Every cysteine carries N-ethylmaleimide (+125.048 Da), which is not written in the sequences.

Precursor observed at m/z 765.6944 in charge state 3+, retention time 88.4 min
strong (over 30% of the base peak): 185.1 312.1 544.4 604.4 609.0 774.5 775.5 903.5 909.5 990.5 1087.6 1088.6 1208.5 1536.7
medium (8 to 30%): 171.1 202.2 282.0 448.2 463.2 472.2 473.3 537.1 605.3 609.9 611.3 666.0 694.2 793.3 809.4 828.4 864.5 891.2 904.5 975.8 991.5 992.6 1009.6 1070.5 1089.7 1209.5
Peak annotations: -
Candidate sequences: unknown
Observed mass: 2294.061 Da

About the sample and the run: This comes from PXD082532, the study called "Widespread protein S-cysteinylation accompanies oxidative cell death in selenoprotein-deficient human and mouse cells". Species in the dataset: Homo sapiens and Mus musculus. Experimental condition: extract: in-gel tryptic digest. Proteolysis: trypsin. These are HCD spectra acquired on Orbitrap Fusion Lumos. Fragment m/z values are accurate only to about 0.5.